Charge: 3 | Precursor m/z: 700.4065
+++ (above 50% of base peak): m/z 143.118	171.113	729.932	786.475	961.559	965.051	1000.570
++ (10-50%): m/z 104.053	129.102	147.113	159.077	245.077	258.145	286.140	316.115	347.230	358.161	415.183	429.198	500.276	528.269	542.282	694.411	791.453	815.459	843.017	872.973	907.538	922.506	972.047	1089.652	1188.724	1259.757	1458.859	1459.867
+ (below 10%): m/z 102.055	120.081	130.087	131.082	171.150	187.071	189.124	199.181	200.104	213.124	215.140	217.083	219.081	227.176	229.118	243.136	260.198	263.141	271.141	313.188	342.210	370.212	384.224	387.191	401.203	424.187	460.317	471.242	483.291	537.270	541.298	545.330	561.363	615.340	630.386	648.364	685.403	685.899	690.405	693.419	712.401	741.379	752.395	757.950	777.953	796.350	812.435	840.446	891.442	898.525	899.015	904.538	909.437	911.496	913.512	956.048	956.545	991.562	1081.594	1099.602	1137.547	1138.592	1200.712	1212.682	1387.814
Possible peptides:
1. VADEIIAQAVKGITETISLK | very strong
Mods: none
Calculated mass: 2098.1885 Da
Precursor error: +4.3 ppm
Intensity explained: 78%
Bond coverage: 19 of 19
Protein: Cell division protein FtsZ (ftsz2, Q6LX52)
Protein positions: 199-218
Organism: Methanococcus maripaludis
Observed mass: 2098.198 Da
Residues whose order the peaks leave open: none
Peak identities:
- 147.113: y1 +K
- 260.198: y2 +L
- 347.230: y3 +S
- 460.317: y4 +I
- 561.363: y5 +T
- 690.405: y6 +E
- 791.453: y7 +T
- 904.538: y8 +I
- 961.559: y9 +G
- 1089.652: y10 +K
- 545.330: y10^2
- 1188.724: y11 +V
- 1259.757: y12 +A
- 630.386: y12^2
- 1387.814: y13 +Q
- 694.411: y13^2
- 1458.859: y14 +A
- 729.932: y14^2
- 786.475: y15^2 +I
- 843.017: y16^2 +I
- 907.538: y17^2 +E
- 965.051: y18^2 +D
- 1000.570: y19^2 +A
- 171.113: b2 +VA
- 286.140: b3 +D
- 415.183: b4 +E
- 528.269: b5 +I
- 840.446: b8 +IAQ
- 129.102: y1-H2O
- 130.087: y1-NH3
- 685.403: y13-H2O^2
- 685.899: y13-NH3^2
- 898.525: y17-H2O^2
- 956.048: y18-H2O^2
- 956.545: y18-NH3^2
- 991.562: y19-H2O^2
- 143.118: a2
- 258.145: a3
- 387.191: a4
- 500.276: a5
- 159.077: internal AD-CO
- 187.071: internal AD
- 199.181: internal II-CO
- 200.104: internal AQ
- 215.140: internal IT
- 217.083: internal DE-CO
- 227.176: internal II
- 243.136: internal EI
- 245.077: internal DE
- 271.141: internal AQA
- 313.188: internal IAQ
- 316.115: internal ADE
- 358.161: internal DEI
- 370.212: internal AQAV
- 384.224: internal IAQA
- 401.203: internal GITE
- 429.198: internal ADEI
- 102.055: E immonium
- 1459.867: y14 isotope

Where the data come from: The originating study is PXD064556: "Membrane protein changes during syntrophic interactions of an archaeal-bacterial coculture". The study's record names Nitratidesulfovibrio vulgaris str. Hildenborough and Methanococcus maripaludis S2. Sample details: treatment: monoculture; material: whole cells; medium: CCMA medium, anaerobic, 37 °C; time: stationary phase. Proteins were cut into peptides with trypsin. Note that the data were acquired on Orbitrap Exploris 480 with HCD fragmentation.